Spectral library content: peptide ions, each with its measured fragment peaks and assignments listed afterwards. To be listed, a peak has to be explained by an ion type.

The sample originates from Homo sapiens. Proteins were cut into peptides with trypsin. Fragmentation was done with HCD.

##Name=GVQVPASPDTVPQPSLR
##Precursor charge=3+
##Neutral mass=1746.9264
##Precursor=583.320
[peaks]
129.103  23 a2; 157.098  10 b2; 169.098  5 int(PA); 175.119  5 y1; 198.124  4 int(PQ-CO); 226.119  16 int(PQ); 228.135  4 y4-NH3++; 256.129  8 int(PAS);
285.156  36 b3; 296.125  6 int(PDT-H2O); 314.135  3 int(PDT); 349.203  20 y6++; 384.225  9 b4; 468.211  6 int(PASPD); 472.289  34 y4; 569.260  5 int(PASPDT);
639.347  4 b7; 682.862  5 y13++; 697.400  100 y6; 934.463  6 b10-H2O; 952.474  6 b10; 1109.596  7 y10
//
How sure: 0.99

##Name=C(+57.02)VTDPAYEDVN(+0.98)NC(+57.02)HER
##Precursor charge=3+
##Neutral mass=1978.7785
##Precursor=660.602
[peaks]
102.055  9 imm. E; 110.072  12 imm. H; 133.044  10 a1; 136.076  28 imm. Y; 175.119  6 y1; 232.111  100 a2; 260.107  22 b2; 415.663  6 y6++;
476.182  7 b4; 576.232  20 int(PAYED); 715.294  14 y5; 744.300  12 y12-NH3++; 752.808  52 y12++; 810.318  11 y13++; 830.322  40 y6; 860.840  7 y14++;
929.391  19 y7; 1044.409  19 y8; 1173.472  16 y9; 1336.516  12 y10
//
How sure: 0.95

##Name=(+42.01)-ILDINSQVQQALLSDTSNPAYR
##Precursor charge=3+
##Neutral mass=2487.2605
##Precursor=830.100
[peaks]
101.071  20 imm. Q; 128.107  41 a1; 136.076  44 imm. Y; 175.120  39 y1; 199.180  8 int(LL-CO); 200.139  4 int(IN-CO); 201.123  18 int(LS); 227.176  8 int(LL);
228.134  17 int(IN); 229.118  8 int(LD); 241.191  48 a2; 251.176  17 b2-H2O; 257.124  7 int(QQ); 269.185  18 b2; 330.139  6 int(NSQ); 338.183  8 y2;
384.213  100 b3; 489.244  9 y4-NH3; 497.296  19 b4; 506.273  37 y4; 611.337  17 b5; 620.313  20 y5; 707.346  17 y6; 808.397  51 y7;
923.415  39 y8; 925.499  10 b8; 1010.456  91 y9; 1123.532  45 y10; 1236.615  21 y11; 1307.672  6 y12
//
How sure: 0.90